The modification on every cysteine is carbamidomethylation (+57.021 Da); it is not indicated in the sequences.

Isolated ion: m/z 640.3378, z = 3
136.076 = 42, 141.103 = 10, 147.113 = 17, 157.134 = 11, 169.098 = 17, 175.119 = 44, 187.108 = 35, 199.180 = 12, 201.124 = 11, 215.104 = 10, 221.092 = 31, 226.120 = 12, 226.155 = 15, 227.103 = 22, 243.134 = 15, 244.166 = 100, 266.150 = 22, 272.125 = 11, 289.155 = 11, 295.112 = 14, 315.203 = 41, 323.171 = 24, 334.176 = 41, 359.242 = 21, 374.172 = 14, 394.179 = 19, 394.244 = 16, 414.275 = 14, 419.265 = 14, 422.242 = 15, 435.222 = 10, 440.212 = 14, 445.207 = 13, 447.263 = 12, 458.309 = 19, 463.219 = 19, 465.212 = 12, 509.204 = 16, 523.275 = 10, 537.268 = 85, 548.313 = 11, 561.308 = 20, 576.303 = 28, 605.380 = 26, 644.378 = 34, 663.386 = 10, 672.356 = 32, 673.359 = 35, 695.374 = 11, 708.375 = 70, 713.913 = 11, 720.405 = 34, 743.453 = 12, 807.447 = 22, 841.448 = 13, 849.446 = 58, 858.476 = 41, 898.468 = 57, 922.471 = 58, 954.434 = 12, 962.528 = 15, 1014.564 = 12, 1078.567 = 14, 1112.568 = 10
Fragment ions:
y1 +K: 147.113
y2 +P: 244.166
y3 +A: 315.203
y4 +V: 414.275
y5 +M[Oxidation]: 561.308
y6 +F: 708.375
y7 +V: 807.447
y8 +D: 922.471
y10 +GV: 1078.567
y13²⁺ +PPA: 672.356
b2 +YG: 221.092
b3 +L: 334.176
b4 +I: 447.263
b5 +E: 576.303
b6 +P: 673.359
b8 +PA: 841.448
b9 +G: 898.468
b11 +VD: 1112.568
y2-H2O: 226.155
y6-CH4SO: 644.378
y8-CH4SO: 858.476
y10-CH4SO: 1014.564
a4: 419.265
a5: 548.313
internal-PA-CO: 141.103
internal-PA: 169.098
internal-VD-CO: 187.108
internal-VD: 215.104
internal-PAG: 226.120
internal-EP: 227.103
internal-IE: 243.134
internal-PPA: 266.150
internal-GVD: 272.125
internal-FM[Oxidation]: 295.112
internal-PPAG: 323.171
internal-VFM[Oxidation]: 394.179
internal-PPAGV: 422.242
internal-PAGVD: 440.212
internal-DVFM[Oxidation]: 509.204
internal-PPAGVD: 537.268
immonium Y: 136.076
Candidates, best first:
1. YGLIEPPAGVDVFM[Oxidation]VAPK, probability 0.99
Modifications: oxidation on M14
Formula: C90H139N19O25S
Calculated mass: 1917.9910 Da
Precursor error: +0.3 ppm
Share of listed intensity explained: 73%
Protein's organism: Frankia alni
Probable co-eluting peptide: GTPEFPNDTIEDFVIAR/3 at m/z 640.98, with y1 175.119, y3 359.242, y4 458.309, y5 605.380, y6 720.405, y7 849.446, y8 962.528

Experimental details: This one is from Frankia alni ACN14a. Sample details: strain: ACN14a. Cleavage enzyme: trypsin. The mass spectrometer used for acquisition was Q Exactive.